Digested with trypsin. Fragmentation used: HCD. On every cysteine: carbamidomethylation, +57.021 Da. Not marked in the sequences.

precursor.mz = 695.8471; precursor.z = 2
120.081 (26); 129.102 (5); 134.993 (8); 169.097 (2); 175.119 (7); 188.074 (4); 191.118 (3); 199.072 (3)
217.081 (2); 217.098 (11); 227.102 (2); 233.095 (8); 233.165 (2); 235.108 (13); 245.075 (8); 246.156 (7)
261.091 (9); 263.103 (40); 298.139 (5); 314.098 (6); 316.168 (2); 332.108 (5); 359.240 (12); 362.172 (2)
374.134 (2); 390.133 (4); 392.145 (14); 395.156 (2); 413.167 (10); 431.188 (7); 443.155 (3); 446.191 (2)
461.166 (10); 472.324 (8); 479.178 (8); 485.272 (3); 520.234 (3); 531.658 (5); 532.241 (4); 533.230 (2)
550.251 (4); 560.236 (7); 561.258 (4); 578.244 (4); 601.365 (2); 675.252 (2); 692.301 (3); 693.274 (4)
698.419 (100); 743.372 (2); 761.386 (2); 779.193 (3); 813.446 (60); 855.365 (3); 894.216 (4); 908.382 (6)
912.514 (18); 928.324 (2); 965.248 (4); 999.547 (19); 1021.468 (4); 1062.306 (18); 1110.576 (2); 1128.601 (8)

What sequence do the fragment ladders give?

For precursor m/z 695.8471 and charge 2+: neutral mass 1389.680 Da.

The y-ion series, read from the C-terminus, with a start of 19.018 (water plus a proton):
y1 175.119: +156.101 = R
y2 246.156: +71.037 = A
y3 359.240: +113.084 = L/I
y4 472.324: +113.084 = L/I
y5 601.365: +129.041 = E
y6 698.419: +97.054 = P
y7 813.446: +115.027 = D
y8 912.514: +99.068 = V
y9 999.547: +87.033 = S
MH+ exceeds the last y ion by 391.14, corresponding to a stretch of undetermined residues

From the N-terminus, the b series, with one proton (1.007) as its origin:
b2 263.103: +262.096 = possibly D + F, or M + M
b3 392.145: +129.042 = possibly E
b4 479.178: +87.033 = S
b5 578.244: +99.066 = V
b6 693.274: +115.030 = D

That gives {262.096}{129.042}SVDPELLAR; these steps do not settle the rest. I and L are not distinguished.

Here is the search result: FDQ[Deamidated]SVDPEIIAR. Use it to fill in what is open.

The gap of 262.096 is FD, calculated 262.095.
The gap of 129.042 is Q[Deamidated], calculated 129.043.
Whole peptide: calculated 1389.678 Da, measured 1389.680.

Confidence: 99%
Annotated peaks: 120.081: Imm-F | 175.119: y1 | 199.072: int(Q[Deamidated]S-H2O) | 217.081: int(Q[Deamidated]S) | 227.102: int(PE) | 235.108: a2 | 245.075: int(DQ[Deamidated]) | 246.156: y2 | 263.103: b2 | 314.098: int(DQ[Deamidated]S-H2O) | 332.108: int(DQ[Deamidated]S) | 359.240: y3 | 374.134: b3-H2O | 392.145: b3 | 461.166: b4-H2O | 472.324: y4 | 479.178: b4 | 550.251: a5 | 560.236: b5-H2O | 578.244: b5 | 601.365: y5 | 693.274: b6 | 698.419: y6 | 813.446: y7 | 912.514: y8 | 999.547: y9 | 1110.576: y10-H2O